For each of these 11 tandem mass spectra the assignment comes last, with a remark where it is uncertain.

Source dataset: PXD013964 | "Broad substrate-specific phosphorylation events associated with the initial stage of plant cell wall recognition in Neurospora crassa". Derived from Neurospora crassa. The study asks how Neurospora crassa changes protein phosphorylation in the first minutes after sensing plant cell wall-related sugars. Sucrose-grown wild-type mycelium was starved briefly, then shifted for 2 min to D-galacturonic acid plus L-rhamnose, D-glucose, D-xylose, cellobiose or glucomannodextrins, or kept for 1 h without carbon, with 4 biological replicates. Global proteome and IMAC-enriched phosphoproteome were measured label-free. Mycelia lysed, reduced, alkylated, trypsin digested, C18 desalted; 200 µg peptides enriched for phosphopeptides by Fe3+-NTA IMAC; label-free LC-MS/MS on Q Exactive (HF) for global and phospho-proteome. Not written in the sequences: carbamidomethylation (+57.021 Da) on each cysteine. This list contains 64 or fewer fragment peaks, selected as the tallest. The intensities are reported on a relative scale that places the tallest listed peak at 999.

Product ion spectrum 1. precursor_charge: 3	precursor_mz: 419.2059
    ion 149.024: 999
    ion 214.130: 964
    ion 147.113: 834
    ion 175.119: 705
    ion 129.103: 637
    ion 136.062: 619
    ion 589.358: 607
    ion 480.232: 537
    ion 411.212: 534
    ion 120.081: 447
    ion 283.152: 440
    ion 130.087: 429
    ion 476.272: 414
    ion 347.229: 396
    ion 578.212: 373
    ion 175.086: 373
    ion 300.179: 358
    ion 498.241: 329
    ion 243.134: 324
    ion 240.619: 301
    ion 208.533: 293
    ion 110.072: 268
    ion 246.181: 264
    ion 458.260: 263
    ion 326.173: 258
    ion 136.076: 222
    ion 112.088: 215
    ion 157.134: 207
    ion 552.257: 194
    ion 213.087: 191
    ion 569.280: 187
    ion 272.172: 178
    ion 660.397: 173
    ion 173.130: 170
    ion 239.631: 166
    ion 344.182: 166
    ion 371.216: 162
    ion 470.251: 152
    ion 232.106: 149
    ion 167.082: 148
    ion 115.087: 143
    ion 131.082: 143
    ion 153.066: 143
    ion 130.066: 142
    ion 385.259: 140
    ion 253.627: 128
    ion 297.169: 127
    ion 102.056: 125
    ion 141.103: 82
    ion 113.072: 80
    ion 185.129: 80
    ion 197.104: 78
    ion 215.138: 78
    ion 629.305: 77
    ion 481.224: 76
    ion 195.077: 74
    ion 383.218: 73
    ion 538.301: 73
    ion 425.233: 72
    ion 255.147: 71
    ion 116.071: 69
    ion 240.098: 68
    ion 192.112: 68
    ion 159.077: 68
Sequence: RGS[Phospho]QSALETVK
Chance of being right: 98%
Modifications: phosphorylation on S3; Calculated mass: 1254.5969 Da; Order taken from the database: R1-G2, S3-S5
Interpreted peaks: y1 +K at 147.113, y2 +V at 246.181, y3 +T at 347.229, y4 +E at 476.272, y5 +L at 589.358, y6 +A at 660.397, b2 +RG at 214.130, y1-H2O at 129.103, y1-NH3 at 130.087, y4-H2O at 458.260, b2-NH3 at 197.104, b3-H3PO4 at 283.152, b4-H3PO4 at 411.212, b5-H3PO4 at 498.241, b5-H2O at 578.212, b6-H3PO4 at 569.280, internal-LET-H2O at 326.173, internal-LET at 344.182, imm E at 102.056, imm R-NH3 at 112.088, b2 isotope at 215.138

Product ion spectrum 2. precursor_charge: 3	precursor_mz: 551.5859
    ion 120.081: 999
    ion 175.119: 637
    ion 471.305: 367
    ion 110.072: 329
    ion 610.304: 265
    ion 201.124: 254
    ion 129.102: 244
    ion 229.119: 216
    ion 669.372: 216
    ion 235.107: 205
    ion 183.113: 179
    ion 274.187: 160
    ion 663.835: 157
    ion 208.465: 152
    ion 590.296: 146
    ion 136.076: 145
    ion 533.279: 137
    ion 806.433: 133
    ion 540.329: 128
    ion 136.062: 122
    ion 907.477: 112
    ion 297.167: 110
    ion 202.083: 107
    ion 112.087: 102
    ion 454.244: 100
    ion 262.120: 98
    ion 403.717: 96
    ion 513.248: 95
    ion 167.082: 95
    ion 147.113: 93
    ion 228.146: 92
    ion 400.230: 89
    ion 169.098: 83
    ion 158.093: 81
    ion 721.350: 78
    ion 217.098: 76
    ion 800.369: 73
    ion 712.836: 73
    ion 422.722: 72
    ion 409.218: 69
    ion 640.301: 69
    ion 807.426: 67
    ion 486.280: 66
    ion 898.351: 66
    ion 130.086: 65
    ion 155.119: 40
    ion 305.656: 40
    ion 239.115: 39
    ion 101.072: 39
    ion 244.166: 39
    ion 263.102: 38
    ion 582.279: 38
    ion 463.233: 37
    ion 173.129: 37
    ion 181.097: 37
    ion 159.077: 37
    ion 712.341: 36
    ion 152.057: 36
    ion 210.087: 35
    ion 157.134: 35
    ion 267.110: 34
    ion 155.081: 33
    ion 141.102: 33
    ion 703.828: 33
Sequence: IDFNSATHES[Phospho]PAKR
Chance of being right: 99%
Modifications: phosphorylation on S10; Calculated mass: 1651.7355 Da; Order taken from the database: I1-D2, F3-S10, P11-K13
Interpreted peaks: y1 +R at 175.119, y4 +PAK at 471.305, b2 +ID at 229.119, y1-NH3 at 158.093, y5-H3PO4 at 540.329, y6-H3PO4 at 669.372, y7-H3PO4 at 806.433, y7-H3PO4^2 at 403.717, y8-H3PO4 at 907.477, y8-H3PO4^2 at 454.244, y10-H3PO4^2 at 533.279, y11-H3PO4^2 at 590.296, y12-H3PO4^2 at 663.835, y13-H3PO4^2 at 721.350, a2 at 201.124, internal-PA-CO at 141.102, internal-SA at 159.077, internal-PA at 169.098, internal-NS at 202.083, internal-DF-CO at 235.107, internal-TH at 239.115, internal-FN at 262.120, internal-DF at 263.102, internal-HE at 267.110, imm H at 110.072, imm R-NH3 at 112.087, imm F at 120.081, y7-H3PO4 isotope at 807.426

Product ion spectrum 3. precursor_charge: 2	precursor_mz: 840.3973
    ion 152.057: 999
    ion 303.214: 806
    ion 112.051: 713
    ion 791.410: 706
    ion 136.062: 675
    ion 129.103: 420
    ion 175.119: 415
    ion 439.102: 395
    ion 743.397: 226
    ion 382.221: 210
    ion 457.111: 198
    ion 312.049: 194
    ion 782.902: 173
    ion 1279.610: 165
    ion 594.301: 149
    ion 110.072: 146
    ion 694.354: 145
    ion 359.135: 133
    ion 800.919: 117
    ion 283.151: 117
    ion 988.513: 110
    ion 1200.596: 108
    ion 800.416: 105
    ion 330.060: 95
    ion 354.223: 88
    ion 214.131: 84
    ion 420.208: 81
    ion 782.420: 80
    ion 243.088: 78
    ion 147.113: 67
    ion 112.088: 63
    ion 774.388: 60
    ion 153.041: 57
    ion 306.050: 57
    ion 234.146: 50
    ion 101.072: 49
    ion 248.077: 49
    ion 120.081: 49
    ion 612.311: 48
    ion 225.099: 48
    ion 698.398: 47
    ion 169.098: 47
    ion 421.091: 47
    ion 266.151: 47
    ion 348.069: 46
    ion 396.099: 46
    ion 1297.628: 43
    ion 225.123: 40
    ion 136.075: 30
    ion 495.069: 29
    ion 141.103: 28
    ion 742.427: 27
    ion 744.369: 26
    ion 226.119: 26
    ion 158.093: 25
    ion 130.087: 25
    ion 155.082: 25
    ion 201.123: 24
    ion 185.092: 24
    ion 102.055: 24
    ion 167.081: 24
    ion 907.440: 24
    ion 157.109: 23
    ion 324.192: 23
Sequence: no peptide assigned

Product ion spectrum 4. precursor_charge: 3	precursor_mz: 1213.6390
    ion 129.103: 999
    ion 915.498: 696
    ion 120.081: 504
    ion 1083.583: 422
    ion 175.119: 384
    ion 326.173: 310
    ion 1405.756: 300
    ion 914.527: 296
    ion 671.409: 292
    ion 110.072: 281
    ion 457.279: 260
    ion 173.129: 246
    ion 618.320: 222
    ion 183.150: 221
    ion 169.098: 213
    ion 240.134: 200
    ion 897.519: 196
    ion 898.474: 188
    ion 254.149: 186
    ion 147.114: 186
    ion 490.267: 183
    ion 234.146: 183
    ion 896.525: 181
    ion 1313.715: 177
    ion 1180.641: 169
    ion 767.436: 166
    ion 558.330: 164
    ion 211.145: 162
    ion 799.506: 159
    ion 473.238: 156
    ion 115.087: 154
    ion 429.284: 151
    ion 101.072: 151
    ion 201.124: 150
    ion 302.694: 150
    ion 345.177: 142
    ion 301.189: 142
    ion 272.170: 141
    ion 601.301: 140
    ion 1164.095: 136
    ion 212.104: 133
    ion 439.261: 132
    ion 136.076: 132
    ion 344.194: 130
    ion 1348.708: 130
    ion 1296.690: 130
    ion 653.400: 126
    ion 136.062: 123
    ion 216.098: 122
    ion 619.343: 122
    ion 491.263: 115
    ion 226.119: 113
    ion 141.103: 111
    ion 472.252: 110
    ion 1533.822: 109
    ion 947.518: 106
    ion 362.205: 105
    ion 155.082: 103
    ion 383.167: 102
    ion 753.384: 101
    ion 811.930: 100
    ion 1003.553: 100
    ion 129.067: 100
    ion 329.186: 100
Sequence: KSAGITIKDPNGNPLDLSAIKGPVS[Phospho]PAPSIQQQSK via the M+2 peak
Chance of being right: 90%
Also possible: KSAGITIKDPN[Deamidated]GNPLDLSAIKGPVS[Phospho]PAPSIQQQSK via the M+1 peak [5%]
The extra dalton could be deamidation or an isotope peak.
Modifications: phosphorylation on S25; Calculated mass: 3635.8924 Da; Order taken from the database: K1-G4, P10-N13, P14-I20, K21-S25, P26-A27, P28-I30
Interpreted peaks (best match): y1 +K at 147.114, y2 +S at 234.146, y3 +Q at 362.205, y4 +Q at 490.267, y5 +Q at 618.320, y8 +PSI at 915.498, y10 +PA at 1083.583, b4 at 344.194, b5 +I at 457.279, b6 +T at 558.330, b7 +I at 671.409, b8 +K at 799.506, b9 +D at 914.527, b13 at 1296.690, b20^2 at 1003.553, y1-H2O at 129.103, y3-NH3 at 345.177, y4-H2O at 472.252, y4-NH3 at 473.238, y5-NH3 at 601.301, y8-NH3 at 898.474, y14-H3PO4 at 1405.756, y15-H3PO4^2 at 767.436, b5-H2O at 439.261, b7-H2O at 653.400, b9-H2O at 896.525, b9-NH3 at 897.519, a5 at 429.284, internal-AG at 129.067, internal-PA-CO at 141.103, internal-GP at 155.082, internal-PA at 169.098, internal-LS-CO at 173.129, internal-PL-CO at 183.150, internal-LS at 201.124, internal-PL at 211.145, internal-PN at 212.104, internal-QS at 216.098, internal-GPV at 254.149, internal-PLD at 326.173, internal-SIQ at 329.186, internal-PNGN at 383.167, imm Q at 101.072, y4 isotope at 491.263

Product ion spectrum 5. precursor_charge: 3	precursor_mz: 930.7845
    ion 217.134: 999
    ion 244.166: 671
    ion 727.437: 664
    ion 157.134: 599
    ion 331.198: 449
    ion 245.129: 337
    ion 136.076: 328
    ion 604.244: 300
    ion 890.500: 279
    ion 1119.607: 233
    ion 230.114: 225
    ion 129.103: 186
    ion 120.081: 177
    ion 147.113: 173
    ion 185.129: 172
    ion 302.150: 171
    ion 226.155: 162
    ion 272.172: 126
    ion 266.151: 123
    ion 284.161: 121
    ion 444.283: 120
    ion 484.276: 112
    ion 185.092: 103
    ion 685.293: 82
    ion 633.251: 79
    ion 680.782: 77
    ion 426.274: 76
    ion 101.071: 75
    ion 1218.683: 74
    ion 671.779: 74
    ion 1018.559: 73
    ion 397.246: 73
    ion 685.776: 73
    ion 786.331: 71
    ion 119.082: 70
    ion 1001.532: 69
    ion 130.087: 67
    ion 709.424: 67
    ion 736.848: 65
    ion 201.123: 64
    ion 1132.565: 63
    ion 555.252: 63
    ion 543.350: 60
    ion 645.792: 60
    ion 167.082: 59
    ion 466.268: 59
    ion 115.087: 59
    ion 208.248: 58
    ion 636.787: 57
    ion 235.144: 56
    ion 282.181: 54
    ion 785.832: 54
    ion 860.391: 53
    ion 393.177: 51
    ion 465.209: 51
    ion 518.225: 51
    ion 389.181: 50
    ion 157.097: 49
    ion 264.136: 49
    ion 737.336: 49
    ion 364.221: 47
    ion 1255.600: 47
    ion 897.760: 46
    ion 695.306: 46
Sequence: ALPFGSEDARS[Phospho]PTYVTQYPSVLSPK
Chance of being right: 65%
Also possible: ALPFGS[Phospho]EDARSPTYVTQYPSVLSPK [20%]; ALPFGSEDARSPT[Phospho]YVTQYPSVLSPK [10%]
Same sequence; the site is what is uncertain.
Interpreted peaks (best match): y1 +K at 147.113, y2 +P at 244.166, y3 +S at 331.198, y4 +L at 444.283, y5 +V at 543.350, y7 +PS at 727.437, y7^2 at 364.221, y8 +Y at 890.500, y9 +Q at 1018.559, y10 +T at 1119.607, y11 +V at 1218.683, b2 +AL at 185.129, b3 +P at 282.181, y1-H2O at 129.103, y1-NH3 at 130.087, y2-H2O at 226.155, y3-H2O^2 at 157.097, y4-H2O at 426.274, y7-H2O at 709.424, y9-NH3 at 1001.532, y21-H3PO4^2 at 1132.565, a2 at 157.134, internal-PS-H2O at 167.082, internal-PS at 185.092, internal-VT at 201.123, internal-PF-CO at 217.134, internal-TQ at 230.114, internal-PF at 245.129, internal-PSV-H2O at 266.151, internal-PSV at 284.161, internal-PFG at 302.150, internal-QYP at 389.181, internal-TQY at 393.177, internal-PSVL at 397.246, internal-PSVLS at 484.276, internal-PFGSE at 518.225, internal-PFGSED at 633.251, imm Q at 101.071, imm F at 120.081, imm Y at 136.076

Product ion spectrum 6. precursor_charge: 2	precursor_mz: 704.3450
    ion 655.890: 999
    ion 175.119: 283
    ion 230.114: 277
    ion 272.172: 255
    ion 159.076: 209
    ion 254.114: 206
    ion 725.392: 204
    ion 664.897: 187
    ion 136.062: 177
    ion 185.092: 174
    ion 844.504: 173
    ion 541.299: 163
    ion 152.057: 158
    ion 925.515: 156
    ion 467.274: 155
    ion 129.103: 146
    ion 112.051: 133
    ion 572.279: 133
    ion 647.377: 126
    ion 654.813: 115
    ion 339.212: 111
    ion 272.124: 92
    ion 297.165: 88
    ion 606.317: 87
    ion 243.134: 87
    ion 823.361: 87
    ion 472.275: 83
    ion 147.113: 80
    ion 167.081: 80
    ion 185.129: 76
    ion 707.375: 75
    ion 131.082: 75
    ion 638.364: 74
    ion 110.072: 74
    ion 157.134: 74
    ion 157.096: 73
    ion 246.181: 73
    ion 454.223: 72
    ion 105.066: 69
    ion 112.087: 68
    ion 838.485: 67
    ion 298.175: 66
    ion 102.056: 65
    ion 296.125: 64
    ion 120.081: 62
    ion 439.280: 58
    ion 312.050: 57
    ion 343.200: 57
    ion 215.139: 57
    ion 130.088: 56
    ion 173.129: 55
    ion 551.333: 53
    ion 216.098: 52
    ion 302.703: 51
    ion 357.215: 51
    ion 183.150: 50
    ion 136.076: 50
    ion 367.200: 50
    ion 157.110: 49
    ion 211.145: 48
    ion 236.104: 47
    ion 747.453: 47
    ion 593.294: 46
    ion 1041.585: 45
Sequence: PSSISISSPIS[Phospho]PR
Chance of being right: 75%
Also possible: PSSISISS[Phospho]PISPR [20%]
Same sequence; the site is what is uncertain.
Interpreted peaks (best match): y1 +R at 175.119, y2 +P at 272.172, b2 +PS at 185.092, b3 +S at 272.124, y1-H2O at 157.110, y5-H3PO4 at 551.333, y6-H3PO4 at 638.364, y7-H3PO4 at 725.392, y8-H3PO4 at 838.485, y9-H3PO4 at 925.515, b2-H2O at 167.081, b3-H2O at 254.114, b4-H2O at 367.200, a2 at 157.096, internal-SPI at 298.175, imm R-NH3 at 112.087

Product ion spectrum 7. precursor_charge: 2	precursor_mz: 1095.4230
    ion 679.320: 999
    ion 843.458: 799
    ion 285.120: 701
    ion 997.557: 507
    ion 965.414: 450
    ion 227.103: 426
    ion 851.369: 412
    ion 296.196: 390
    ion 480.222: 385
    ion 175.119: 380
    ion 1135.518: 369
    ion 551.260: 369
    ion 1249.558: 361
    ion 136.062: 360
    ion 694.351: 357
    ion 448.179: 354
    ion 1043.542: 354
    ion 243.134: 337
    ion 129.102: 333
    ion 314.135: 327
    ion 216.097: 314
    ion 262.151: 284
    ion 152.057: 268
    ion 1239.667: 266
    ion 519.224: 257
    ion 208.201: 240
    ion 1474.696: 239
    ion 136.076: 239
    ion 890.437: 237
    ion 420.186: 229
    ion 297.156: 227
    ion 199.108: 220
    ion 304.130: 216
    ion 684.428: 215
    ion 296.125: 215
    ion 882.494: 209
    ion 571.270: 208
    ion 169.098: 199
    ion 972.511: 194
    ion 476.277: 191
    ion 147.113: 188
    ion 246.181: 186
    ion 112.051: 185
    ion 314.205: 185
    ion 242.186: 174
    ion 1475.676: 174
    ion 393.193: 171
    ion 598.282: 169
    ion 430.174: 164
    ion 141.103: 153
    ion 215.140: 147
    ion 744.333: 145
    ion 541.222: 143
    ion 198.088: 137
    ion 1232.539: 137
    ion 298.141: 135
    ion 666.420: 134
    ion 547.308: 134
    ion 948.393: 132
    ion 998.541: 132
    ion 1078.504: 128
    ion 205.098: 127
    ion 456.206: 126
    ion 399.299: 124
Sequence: no confident match

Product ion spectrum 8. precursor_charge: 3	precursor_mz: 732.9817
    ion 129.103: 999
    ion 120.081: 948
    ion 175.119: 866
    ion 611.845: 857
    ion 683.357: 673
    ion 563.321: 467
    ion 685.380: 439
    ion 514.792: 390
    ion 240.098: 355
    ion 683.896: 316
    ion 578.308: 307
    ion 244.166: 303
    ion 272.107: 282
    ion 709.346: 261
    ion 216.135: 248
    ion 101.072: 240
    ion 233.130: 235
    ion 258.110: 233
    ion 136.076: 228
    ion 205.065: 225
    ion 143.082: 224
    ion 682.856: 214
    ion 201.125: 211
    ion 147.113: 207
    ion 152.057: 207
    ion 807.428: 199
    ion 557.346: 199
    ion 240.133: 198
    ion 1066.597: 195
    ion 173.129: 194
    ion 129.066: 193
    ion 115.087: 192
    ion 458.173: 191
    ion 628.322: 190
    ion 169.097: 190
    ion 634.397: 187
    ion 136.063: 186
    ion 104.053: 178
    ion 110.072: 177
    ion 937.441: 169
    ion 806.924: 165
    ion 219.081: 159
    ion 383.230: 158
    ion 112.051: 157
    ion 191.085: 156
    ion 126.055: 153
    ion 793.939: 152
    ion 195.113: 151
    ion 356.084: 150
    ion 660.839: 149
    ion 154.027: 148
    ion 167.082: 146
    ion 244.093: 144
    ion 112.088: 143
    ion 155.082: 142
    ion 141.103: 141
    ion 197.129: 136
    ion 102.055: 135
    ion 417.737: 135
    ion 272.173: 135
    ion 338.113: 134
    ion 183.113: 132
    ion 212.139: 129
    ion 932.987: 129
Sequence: S[Phospho]STMGADFPPPPS[Phospho]PHSLRR
Chance of being right: 40%
Also possible: SS[Phospho]TMGADFPPPPS[Phospho]PHSLRR [40%]; SST[Phospho]MGADFPPPPS[Phospho]PHSLRR [15%]
Same sequence; the site is what is uncertain.
Interpreted peaks (best match): y1 +R at 175.119, y6^2 at 383.230, y11^2 at 660.839, b3 +S[Phospho]ST at 356.084, y7-H3PO4^2 at 417.737, y9-H3PO4^2 at 514.792, y10-H3PO4^2 at 563.321, y11-H3PO4^2 at 611.845, y12-H3PO4^2 at 685.380, y15-H3PO4^2 at 806.924, b3-H3PO4 at 258.110, internal-GAD at 244.093, imm M at 104.053, imm H at 110.072, imm R-NH3 at 112.088, imm F at 120.081, y15-H3PO4^2 isotope at 807.428

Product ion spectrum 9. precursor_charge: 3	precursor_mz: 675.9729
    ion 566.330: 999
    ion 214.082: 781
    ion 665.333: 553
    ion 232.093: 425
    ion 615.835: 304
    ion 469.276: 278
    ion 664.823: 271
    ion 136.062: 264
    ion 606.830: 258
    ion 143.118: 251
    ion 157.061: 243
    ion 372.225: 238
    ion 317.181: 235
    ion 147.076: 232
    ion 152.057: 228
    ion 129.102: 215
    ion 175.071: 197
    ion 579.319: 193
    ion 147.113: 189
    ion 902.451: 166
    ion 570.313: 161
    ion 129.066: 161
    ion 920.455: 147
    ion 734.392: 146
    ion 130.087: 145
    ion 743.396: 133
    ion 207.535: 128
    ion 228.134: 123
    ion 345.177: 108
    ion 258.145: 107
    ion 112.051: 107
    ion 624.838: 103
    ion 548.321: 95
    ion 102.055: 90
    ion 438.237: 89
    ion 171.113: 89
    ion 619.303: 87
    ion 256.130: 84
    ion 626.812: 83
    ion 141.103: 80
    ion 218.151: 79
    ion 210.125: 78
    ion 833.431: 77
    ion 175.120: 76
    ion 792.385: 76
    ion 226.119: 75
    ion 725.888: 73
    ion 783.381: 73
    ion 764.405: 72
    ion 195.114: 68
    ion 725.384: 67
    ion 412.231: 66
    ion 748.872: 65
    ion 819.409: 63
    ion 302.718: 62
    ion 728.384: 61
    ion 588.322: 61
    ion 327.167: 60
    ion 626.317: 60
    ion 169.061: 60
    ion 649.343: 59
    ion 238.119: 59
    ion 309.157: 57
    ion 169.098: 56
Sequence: SSGLSS[Phospho]VPASRPSS[Phospho]PPPGAK
Chance of being right: 60%
Also possible: SSGLSS[Phospho]VPASRPS[Phospho]SPPPGAK [20%]; SSGLSS[Phospho]VPAS[Phospho]RPSSPPPGAK [10%]
Same sequence; the site is what is uncertain.
Interpreted peaks (best match): y1 +K at 147.113, y2 +A at 218.151, y4 +PG at 372.225, y5 +P at 469.276, y6 +P at 566.330, y13^2 at 664.823, b2 +SS at 175.071, b3 +G at 232.093, b4 +L at 345.177, y1-H2O at 129.102, y1-NH3 at 130.087, y3-NH3 at 258.145, y13-H3PO4^2 at 615.835, y15-H3PO4^2 at 748.872, y16-H3PO4^2 at 792.385, b2-H2O at 157.061, b3-H2O at 214.082, b4-H2O at 327.167, a2 at 147.076, a4 at 317.181, internal-GA at 129.066, internal-PA-CO at 141.103, internal-GL-CO at 143.118, internal-PA at 169.098, internal-GL at 171.113, internal-PP at 195.114, internal-PGA at 226.119, internal-PAS-H2O at 238.119, internal-PAS at 256.130, internal-PASR at 412.231

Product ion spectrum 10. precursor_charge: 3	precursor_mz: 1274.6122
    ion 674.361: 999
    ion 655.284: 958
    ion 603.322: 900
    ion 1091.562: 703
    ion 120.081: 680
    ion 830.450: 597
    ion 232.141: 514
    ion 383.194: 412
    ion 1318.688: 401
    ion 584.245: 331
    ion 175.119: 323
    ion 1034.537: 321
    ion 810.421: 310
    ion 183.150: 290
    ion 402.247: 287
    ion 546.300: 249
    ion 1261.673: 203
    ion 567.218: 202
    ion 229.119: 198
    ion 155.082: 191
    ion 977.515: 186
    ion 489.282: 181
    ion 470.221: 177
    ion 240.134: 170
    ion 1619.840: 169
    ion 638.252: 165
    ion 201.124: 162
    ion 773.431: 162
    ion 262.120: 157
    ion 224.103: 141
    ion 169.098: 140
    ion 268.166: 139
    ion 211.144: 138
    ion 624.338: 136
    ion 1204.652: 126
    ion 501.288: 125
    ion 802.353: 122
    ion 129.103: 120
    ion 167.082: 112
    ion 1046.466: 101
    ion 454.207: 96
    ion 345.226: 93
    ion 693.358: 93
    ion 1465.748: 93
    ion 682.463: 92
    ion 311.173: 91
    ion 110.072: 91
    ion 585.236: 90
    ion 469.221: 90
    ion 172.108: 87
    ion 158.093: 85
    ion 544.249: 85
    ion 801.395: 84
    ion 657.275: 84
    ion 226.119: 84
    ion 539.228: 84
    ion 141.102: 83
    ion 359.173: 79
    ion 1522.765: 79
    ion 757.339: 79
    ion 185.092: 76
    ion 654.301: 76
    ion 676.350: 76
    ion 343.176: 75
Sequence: unassigned

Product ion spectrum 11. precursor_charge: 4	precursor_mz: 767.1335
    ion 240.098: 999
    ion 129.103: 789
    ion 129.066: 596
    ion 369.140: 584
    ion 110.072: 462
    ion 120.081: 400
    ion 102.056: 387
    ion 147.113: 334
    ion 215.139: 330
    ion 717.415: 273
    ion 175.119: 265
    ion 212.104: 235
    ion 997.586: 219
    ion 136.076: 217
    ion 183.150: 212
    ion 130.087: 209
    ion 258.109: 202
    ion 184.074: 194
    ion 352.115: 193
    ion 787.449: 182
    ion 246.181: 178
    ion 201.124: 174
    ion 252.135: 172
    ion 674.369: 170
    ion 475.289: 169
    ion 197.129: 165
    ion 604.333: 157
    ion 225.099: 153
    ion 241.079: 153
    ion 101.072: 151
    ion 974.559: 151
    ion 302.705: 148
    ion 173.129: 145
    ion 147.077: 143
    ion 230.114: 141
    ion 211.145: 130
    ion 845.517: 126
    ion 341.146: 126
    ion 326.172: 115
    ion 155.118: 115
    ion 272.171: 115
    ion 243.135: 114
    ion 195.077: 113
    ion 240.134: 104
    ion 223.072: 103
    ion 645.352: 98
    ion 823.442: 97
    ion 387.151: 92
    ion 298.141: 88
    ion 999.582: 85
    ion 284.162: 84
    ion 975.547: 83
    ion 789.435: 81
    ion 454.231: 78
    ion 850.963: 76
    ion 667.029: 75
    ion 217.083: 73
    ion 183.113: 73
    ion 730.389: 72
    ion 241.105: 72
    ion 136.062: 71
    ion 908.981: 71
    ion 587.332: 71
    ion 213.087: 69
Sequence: unknown